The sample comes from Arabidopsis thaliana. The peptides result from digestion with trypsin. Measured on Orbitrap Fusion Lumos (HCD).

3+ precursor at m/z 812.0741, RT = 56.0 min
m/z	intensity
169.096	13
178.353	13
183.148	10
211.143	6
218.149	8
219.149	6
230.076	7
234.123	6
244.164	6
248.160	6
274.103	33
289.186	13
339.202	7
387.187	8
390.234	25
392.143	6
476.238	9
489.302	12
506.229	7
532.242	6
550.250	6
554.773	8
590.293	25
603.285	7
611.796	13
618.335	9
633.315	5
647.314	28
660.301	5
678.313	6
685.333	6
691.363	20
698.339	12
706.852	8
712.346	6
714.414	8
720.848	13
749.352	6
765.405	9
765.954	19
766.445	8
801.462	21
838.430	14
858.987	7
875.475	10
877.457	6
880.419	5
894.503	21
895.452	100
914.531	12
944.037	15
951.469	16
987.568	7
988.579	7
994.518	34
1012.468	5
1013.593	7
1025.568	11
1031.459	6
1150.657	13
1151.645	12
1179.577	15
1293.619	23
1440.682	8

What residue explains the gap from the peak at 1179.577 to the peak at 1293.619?
The spacing of 114.042 matches asparagine (N), whose residue mass is 114.043.

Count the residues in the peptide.
Peptide length = 23 residues.

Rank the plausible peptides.
#1 APIQAHFGELDNFVGFSDVTAAK (prob. 0.99)

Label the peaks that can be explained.
b2 (169.096) | int PI-CO (183.148) | int PI (211.143) | y2 (218.149) | int DN (230.076) | y3 (289.186) | int PIQ (339.202) | y4 (390.234) | b9 2+ (476.238) | y5 (489.302) | b11 2+ (590.293) | b6 (618.335) | b12 2+ (647.314) | y7 (691.363) | b13 2+ (720.848) | b7 (765.405) | y8 (838.430) | y9 (895.452) | b9 (951.469) | y10 (994.518) | b11 (1179.577) | b12 (1293.619) | b13 (1440.682)
Another precursor seems to contribute: TGDLYVADAPLGLHVISPAGGLATK [z=3] - y2 (248.160) | b3 (274.103) | b4 (387.187) | b5 (550.250) | y8 (714.414) | y10 (914.531) | y11 (1013.593) | y12 (1150.657)